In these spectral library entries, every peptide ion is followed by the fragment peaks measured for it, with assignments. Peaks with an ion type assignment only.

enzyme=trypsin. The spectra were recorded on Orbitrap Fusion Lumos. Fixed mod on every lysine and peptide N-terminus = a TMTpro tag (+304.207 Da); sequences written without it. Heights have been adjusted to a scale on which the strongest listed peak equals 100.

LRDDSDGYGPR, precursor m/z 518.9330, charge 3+
255.145 25 y2-NH3
272.171 6 y2
305.215 9 cleaved tag
312.166 26 y3-NH3
329.193 15 y3
345.215 6 b3²⁺
402.731 42 b4²⁺
418.301 9 b1
475.228 4 y4-NH3
492.255 8 y4
503.760 36 b6²⁺
512.930 6 parent-H2O³⁺
532.271 24 b7²⁺
549.277 100 y5
642.313 23 b9²⁺
664.306 13 y6
751.336 47 y7
787.430 7 b4-NH3
866.362 16 y8
963.381 5 y9-H2O
981.389 16 y9
1046.509 4 b7-NH3
1063.538 4 b7
1120.463 11 y10-NH3
Chance of being right: 0.99

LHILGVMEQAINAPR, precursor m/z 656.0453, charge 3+
110.071 15 immonium H
175.119 3 y1
255.145 8 y2-NH3
261.090 3 ME internal
270.181 2 LGV internal
272.172 8 y2
278.182 87 b2²⁺
284.196 2 ILG internal
334.724 36 b3²⁺
343.208 5 y3
389.149 3 MEQ internal
390.304 4 a1
391.266 14 b4²⁺
418.298 48 b1
419.777 67 b5²⁺
440.225 4 y4-NH3
457.251 13 y4
460.184 3 MEQA internal
469.311 18 b6²⁺
527.363 12 a2
534.832 4 b7²⁺
555.357 100 b2
570.335 15 y5
599.352 6 b8²⁺
640.445 4 a3
641.372 21 y6
663.383 5 b9²⁺
668.442 15 b3
698.900 2 b10²⁺
752.403 6 y7-NH3
769.430 26 y7
781.527 4 b4
838.546 7 b5
880.463 4 y8-H2O
881.452 3 y8-NH3
898.473 32 y8
909.622 2 a6
937.615 4 b6
1011.503 1 y9-H2O
1012.490 3 y9-NH3
1029.513 38 y9
1068.657 1 b7
1128.581 7 y10
1168.582 2 y11-NH3
1185.603 43 y11
1298.688 23 y12
1411.776 2 y13
Chance of being right: 0.99

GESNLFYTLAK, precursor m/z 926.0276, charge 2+
451.320 100 y1
491.277 37 b2
522.356 33 y2
635.441 41 y3
692.356 51 b4
736.493 38 y4
777.446 38 a5
805.436 71 b5
952.503 57 b6
953.513 68 b6 13C
1115.565 46 b7
Chance of being right: 0.99